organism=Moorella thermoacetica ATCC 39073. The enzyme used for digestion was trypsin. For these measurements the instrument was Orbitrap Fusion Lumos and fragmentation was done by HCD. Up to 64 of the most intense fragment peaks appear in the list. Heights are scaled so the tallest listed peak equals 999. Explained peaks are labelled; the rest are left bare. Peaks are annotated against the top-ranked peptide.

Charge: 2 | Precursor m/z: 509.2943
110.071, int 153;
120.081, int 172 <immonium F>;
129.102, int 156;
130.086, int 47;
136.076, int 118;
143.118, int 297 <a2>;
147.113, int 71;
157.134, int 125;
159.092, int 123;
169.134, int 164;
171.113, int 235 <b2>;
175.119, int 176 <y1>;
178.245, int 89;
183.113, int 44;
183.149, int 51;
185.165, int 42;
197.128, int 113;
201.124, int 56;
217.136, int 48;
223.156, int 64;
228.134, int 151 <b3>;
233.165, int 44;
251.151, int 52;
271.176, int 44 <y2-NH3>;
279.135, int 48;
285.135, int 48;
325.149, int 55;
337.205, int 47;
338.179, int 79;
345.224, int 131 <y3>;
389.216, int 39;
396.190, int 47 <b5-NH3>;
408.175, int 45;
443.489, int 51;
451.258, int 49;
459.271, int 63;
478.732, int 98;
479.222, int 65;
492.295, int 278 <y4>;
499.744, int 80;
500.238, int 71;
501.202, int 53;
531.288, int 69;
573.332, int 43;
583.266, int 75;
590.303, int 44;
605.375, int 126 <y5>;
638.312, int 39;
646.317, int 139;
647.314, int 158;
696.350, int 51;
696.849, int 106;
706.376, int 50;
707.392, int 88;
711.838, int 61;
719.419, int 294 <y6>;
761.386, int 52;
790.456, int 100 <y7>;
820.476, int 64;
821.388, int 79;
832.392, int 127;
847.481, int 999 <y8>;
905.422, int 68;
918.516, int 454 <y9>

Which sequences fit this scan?
VAGANLFGLR
Confidence in the match: 99%

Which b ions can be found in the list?
b2 and b3.

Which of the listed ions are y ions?
y1, y3, y4, y5, y6, y7, y8 and y9.

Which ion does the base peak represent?
The ion observed at m/z 847.481 is y8. It represents the last 8 residues (GANLFGLR), charge 1+.